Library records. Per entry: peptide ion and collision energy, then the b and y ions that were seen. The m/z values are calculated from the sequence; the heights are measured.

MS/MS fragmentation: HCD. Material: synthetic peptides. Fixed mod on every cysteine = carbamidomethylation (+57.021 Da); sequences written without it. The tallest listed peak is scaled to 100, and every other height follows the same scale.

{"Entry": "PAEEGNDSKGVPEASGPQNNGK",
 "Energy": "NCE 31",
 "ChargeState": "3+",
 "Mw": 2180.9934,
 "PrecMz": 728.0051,
 "x": [147.113, 169.097, 204.134, 298.140, 318.177, 329.169, 357.680, 401.196, 427.182, 432.220, 464.704, 484.204, 493.215, 542.749, 549.762, 560.279, 598.247, 599.297, 655.797, 657.331, 691.315, 713.274, 714.353, 734.831, 735.371, 763.342, 792.884, 800.306, 801.385, 849.906, 872.422, 878.416, 928.401, 942.938, 985.422, 989.940, 1001.465, 1007.459, 1042.978, 1084.491, 1098.517, 1197.586, 1254.607, 1469.734],
 "int": [3, 37, 8, 32, 6, 3, 3, 2, 15, 8, 2, 18, 22, 14, 78, 1, 4, 2, 3, 17, 4, 16, 22, 2, 9, 3, 2, 6, 31, 3, 31, 17, 5, 12, 13, 2, 13, 22, 21, 35, 100, 3, 9, 1],
 "label": ["y1", "b2", "y2", "b3", "y3", "y6^2+", "y7^2+", "y8^2+", "b4", "y4", "b9^2+", "b5", "b10^2+", "b11^2+", "y11^2+", "y5", "b6", "y12^2+", "b13^2+", "y6", "b14^2+", "b7", "y7", "b15^2+", "y15^2+", "b16^2+", "y16^2+", "b8", "y8", "y17^2+", "y9", "y18^2+", "b9", "y19^2+", "b10", "b20^2+", "y10", "y20^2+", "y21^2+", "b11", "y11", "y12", "y13", "y15"]}

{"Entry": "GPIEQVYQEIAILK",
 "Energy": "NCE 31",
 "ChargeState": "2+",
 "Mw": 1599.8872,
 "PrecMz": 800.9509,
 "x": [147.113, 155.081, 260.197, 268.166, 373.281, 397.208, 444.318, 525.267, 557.402, 624.335, 686.445, 772.440, 787.398, 814.503, 915.457, 977.567, 1044.500, 1076.635, 1157.584, 1204.694, 1228.621, 1333.736, 1446.820],
 "int": [17, 60, 34, 28, 14, 26, 19, 20, 9, 19, 13, 6, 6, 23, 6, 100, 10, 50, 9, 48, 7, 47, 12],
 "label": ["y1", "b2", "y2", "b3", "y3", "b4", "y4", "b5", "y5", "b6", "y6", "y13^2+", "b7", "y7", "b8", "y8", "b9", "y9", "b10", "y10", "b11", "y11", "y12"]}

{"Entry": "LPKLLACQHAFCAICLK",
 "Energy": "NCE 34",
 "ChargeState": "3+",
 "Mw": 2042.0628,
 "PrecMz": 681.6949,
 "x": [147.113, 211.144, 260.197, 339.239, 420.228, 452.323, 533.312, 560.276, 604.349, 624.305, 640.353, 704.320, 739.839, 755.887, 764.379, 796.381, 852.923, 911.448, 916.970, 965.497, 982.485, 1119.544],
 "int": [100, 39, 47, 31, 65, 21, 14, 16, 19, 11, 11, 26, 45, 26, 40, 58, 47, 55, 46, 14, 59, 30],
 "label": ["y1", "b2", "y2", "b3", "y3", "b4", "y4", "y9^2+", "y5", "y10^2+", "b11^2+", "y11^2+", "y12^2+", "b13^2+", "y6", "y13^2+", "y14^2+", "y7", "y15^2+", "y16^2+", "y8", "y9"]}

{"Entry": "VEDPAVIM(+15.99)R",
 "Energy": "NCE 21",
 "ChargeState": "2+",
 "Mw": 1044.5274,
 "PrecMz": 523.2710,
 "x": [175.119, 229.118, 322.154, 344.145, 351.702, 409.215, 435.238, 441.198, 473.737, 512.235, 534.307, 605.344, 611.304, 702.397, 724.388, 817.424, 871.423, 946.466],
 "int": [3, 74, 6, 63, 45, 57, 21, 2, 5, 4, 8, 7, 10, 86, 3, 100, 1, 13],
 "label": ["y1", "b2", "y2", "b3", "y6^2+", "y7^2+", "y3", "b4", "y8^2+", "b5", "y4", "y5", "b6", "y6", "b7", "y7", "b8", "y8"]}

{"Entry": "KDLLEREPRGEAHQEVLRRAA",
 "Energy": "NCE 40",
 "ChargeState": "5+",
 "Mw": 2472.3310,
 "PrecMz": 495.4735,
 "x": [244.129, 317.193, 343.227, 360.540, 384.220, 407.748, 442.745, 471.778, 511.271, 530.625, 540.307, 575.826, 599.340, 640.347, 662.354, 668.858, 706.382, 766.402],
 "int": [1, 3, 16, 2, 2, 3, 1, 9, 10, 100, 7, 8, 2, 3, 1, 12, 1, 3],
 "label": ["b2", "y3", "y6^2+", "y9^3+", "y10^3+", "y7^2+", "b7^2+", "y8^2+", "b13^3+", "y14^3+", "y9^2+", "y10^2+", "b5", "y11^2+", "b11^2+", "y12^2+", "y18^3+", "b13^2+"]}

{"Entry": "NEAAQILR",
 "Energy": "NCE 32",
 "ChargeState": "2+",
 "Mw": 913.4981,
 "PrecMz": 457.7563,
 "x": [175.119, 244.093, 288.203, 315.130, 400.735, 401.287, 529.346, 600.383, 671.420, 800.462],
 "int": [16, 28, 12, 13, 2, 22, 26, 68, 100, 10],
 "label": ["y1", "b2", "y2", "b3", "y7^2+", "y3", "y4", "y5", "y6", "y7"]}

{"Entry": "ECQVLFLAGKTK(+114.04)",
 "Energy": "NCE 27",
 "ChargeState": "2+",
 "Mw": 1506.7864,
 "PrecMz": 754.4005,
 "x": [261.156, 290.081, 418.139, 490.298, 517.208, 547.320, 618.357, 630.292, 731.441, 777.360, 878.509, 991.594, 1090.662, 1218.720, 1247.645],
 "int": [18, 13, 23, 9, 19, 38, 56, 12, 54, 7, 100, 97, 27, 21, 11],
 "label": ["y1", "b2", "b3", "y3", "b4", "y4", "y5", "b5", "y6", "b6", "y7", "y8", "y9", "y10", "b11"]}